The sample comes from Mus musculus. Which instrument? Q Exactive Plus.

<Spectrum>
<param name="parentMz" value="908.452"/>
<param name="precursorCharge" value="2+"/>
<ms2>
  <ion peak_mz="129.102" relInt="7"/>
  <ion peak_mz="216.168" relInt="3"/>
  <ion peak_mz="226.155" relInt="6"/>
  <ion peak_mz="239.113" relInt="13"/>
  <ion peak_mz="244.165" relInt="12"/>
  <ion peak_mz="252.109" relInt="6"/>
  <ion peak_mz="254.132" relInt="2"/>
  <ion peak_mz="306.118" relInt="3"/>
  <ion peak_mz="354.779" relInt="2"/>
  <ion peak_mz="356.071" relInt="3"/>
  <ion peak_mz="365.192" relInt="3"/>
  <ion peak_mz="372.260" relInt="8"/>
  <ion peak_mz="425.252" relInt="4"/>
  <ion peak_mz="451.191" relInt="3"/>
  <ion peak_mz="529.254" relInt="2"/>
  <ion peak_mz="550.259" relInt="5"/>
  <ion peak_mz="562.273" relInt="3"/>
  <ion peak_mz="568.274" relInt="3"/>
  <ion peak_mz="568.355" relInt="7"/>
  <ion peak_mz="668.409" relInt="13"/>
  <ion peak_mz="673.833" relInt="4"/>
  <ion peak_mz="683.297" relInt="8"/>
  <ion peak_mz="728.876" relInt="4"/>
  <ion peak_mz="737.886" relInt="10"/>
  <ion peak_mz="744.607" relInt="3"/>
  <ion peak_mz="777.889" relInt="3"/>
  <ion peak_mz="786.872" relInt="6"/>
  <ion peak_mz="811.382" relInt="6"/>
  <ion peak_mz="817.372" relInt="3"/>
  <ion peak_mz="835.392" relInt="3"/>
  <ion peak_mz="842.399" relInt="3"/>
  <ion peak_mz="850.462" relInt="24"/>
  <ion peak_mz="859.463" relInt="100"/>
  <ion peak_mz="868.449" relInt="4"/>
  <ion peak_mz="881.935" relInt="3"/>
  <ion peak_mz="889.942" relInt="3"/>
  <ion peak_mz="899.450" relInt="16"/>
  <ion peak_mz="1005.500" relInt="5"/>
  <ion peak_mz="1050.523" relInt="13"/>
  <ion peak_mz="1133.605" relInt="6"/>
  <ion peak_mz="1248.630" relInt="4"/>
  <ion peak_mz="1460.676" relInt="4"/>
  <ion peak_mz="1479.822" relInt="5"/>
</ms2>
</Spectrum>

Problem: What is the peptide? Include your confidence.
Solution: HTETVDKGLS[+79.9663]PAQKPK
Chance of being right: 0.99
Next best: n/a

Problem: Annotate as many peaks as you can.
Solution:
129.102: y1-H2O
226.155: y2-H2O
239.113: b2
244.165: y2
372.260: y3
425.252: PAQK internal
451.191: b4-H2O
550.259: b5-H2O
568.274: b5
668.409: y6
673.833: b13-H3PO4²⁺
683.297: b6
737.886: b14-H3PO4²⁺
786.872: b14²⁺
859.463: precursor-H3PO4²⁺
899.450: precursor-H2O²⁺
1050.523: b10-H3PO4
1133.605: y10
1248.630: y11
1479.822: y14-H3PO4

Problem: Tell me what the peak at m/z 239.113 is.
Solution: That's b2 at m/z 239.113, in other words the first 2 residues (HT), charge 1+.

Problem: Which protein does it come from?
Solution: Zinc finger protein 638 (Znf638, Q61464), residues 597 to 612.